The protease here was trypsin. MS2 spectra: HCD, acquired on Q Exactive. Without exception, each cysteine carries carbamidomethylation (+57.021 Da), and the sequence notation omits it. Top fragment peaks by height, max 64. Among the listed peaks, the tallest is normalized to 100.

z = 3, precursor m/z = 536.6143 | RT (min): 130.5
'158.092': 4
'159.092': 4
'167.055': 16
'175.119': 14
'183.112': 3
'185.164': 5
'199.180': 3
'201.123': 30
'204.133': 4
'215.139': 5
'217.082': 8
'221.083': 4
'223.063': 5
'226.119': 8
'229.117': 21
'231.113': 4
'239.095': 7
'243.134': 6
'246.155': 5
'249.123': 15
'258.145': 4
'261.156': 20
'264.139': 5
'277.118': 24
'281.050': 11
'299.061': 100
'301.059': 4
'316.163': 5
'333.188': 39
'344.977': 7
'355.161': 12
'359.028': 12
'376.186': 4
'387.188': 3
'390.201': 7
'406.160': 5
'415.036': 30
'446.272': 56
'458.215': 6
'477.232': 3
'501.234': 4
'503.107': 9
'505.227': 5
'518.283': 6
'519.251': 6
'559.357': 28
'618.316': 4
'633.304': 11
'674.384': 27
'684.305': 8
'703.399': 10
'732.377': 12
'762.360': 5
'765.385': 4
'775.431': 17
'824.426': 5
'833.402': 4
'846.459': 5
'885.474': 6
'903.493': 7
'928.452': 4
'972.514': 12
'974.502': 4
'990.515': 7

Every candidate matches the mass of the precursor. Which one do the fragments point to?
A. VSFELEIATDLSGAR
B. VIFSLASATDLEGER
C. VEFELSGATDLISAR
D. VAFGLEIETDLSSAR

Option: C; peptide: VEFELSGATDLISAR.

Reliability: very strong
Labelled peaks: 175.119 y(1); 246.155 y(2); 333.188 y(3); 446.272 y(4); 559.357 y(5); 674.384 y(6); 775.431 y(7); 846.459 y(8); 903.493 y(9); 990.515 y(10); 229.117 b(2); 376.186 b(3); 505.227 b(4); 618.316 b(5); 762.360 b(7); 833.402 b(8); 158.092 y(1)-NH3; 316.163 y(3)-NH3; 885.474 y(9)-H2O; 972.514 y(10)-H2O; 201.123 a(2); 477.232 a(4); 215.139 int EL-CO; 217.082 int TD; 243.134 int EL; 258.145 int LSG; 387.188 int ELSG; 390.201 int FEL; 406.160 int EFE
Probable second peptide in the scan: EFMPQEIVDLEEK (3+), giving 277.118 b(2); 518.283 y(4); 633.304 y(5); 732.377 y(6); 974.502 y(8)